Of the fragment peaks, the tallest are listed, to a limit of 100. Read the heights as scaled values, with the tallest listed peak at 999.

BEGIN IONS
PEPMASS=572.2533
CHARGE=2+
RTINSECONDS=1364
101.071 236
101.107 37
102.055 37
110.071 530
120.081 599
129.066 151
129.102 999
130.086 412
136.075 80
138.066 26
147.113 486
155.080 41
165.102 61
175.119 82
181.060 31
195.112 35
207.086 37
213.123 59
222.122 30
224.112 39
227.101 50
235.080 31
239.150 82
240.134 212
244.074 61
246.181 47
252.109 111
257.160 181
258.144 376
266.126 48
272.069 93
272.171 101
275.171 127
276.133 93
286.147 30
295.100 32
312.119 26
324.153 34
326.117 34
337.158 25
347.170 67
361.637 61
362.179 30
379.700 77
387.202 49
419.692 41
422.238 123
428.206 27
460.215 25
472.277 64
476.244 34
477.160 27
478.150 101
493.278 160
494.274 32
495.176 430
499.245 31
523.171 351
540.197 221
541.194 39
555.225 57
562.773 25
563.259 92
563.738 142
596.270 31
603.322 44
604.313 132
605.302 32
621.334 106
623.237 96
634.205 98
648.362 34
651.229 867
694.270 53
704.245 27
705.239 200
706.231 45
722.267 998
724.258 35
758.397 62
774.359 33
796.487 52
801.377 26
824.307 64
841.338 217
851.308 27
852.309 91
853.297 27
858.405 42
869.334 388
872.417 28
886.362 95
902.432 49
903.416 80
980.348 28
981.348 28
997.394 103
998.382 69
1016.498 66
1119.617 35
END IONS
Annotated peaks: 147.113 = y1 +K | 275.171 = y2 +Q | 422.238 = y3 +F | 493.278 = y4 +A | 621.334 = y5 +Q | 758.397 = y6 +H | 379.700 = y6 2+ | 272.069 = b2 +(-17.03)-QC(+57.02) | 523.171 = b4 +NH | 651.229 = b5 +Q | 326.117 = b5 2+ | 722.267 = b6 +A | 361.637 = b6 2+ | 869.334 = b7 +F | 997.394 = b8 +Q | 129.102 = y1-H2O | 130.086 = y1-NH3 | 257.160 = y2-H2O | 258.144 = y2-NH3 | 604.313 = y5-NH3 | 428.206 = y7-NH3 2+ | 634.205 = b5-NH3 | 705.239 = b6-NH3 | 852.309 = b7-NH3 | 244.074 = a2 | 495.176 = a4 | 623.237 = a5 | 694.270 = a6 | 841.338 = a7 | 563.738 = precursor-NH3 2+ | 224.112 = int(NH-CO) | 252.109 = int(NH) | 266.126 = int(HQ) | 276.133 = int(FQ) | 347.170 = int(QAF) | 540.197 = int(C(+57.02)NHQ) | 101.071 = imm. Q | 101.107 = imm. K | 110.071 = imm. H | 120.081 = imm. F
ID: (-17.03)-QC(+57.02)NHQAFQK
Match confidence: near certain
Modifications: cyclisation to pyroglutamate on the N-terminus and carbamidomethylation on C2
Chemical formula: C48H70N16O15S
Theoretical neutral mass: 1142.4927 Da
Mass error: -0.6 ppm
Cleavages seen: 7 of 8

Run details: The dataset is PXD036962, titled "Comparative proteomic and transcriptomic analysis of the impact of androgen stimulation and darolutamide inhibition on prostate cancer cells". Taxon: Homo sapiens. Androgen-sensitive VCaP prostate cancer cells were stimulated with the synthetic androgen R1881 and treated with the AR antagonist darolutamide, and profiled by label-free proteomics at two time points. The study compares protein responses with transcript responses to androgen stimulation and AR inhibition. Digestion was done with trypsin. Fragment spectra were generated by HCD and measured on Q Exactive Plus.